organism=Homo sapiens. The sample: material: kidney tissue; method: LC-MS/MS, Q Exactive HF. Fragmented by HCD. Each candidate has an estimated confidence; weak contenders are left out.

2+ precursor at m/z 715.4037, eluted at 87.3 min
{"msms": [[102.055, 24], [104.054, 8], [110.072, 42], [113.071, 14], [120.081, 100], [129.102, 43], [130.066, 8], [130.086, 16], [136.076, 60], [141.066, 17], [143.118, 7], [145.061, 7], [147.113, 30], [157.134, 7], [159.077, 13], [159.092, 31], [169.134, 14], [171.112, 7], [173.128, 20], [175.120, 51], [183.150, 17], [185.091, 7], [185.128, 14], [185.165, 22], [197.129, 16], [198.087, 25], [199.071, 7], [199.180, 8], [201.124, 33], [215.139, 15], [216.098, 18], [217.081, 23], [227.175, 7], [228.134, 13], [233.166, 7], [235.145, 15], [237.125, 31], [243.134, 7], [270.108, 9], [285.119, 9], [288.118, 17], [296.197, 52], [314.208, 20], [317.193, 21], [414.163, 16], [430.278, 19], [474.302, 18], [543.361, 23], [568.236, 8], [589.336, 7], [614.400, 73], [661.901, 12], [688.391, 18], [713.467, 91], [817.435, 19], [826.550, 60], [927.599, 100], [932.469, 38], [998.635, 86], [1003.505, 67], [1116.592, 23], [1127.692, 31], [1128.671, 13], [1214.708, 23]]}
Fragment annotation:
102.06	imm. E
145.06	b_2
175.12	y_1
198.09	b_3-H2O
216.10	b_3
270.11	internal-ASE-H2O
285.12	b_4-H2O
288.12	internal-ASE
296.20	internal-TLV-H2O
314.21	internal-TLV
317.19	y_3
414.16	b_5-H2O
430.28	y_4
543.36	y_5
614.40	y_6
713.47	y_7
826.55	y_8
927.60	y_9
998.64	y_10
1214.71	y_12
Putative peptide: GSASEATLVALLAAR
How sure: firm
Chemical formula: C61H108N18O21; Monoisotopic mass: 1428.7936 Da; Precursor error: -0.6 ppm; Bond coverage: 11 of 14; Organism: Homo sapiens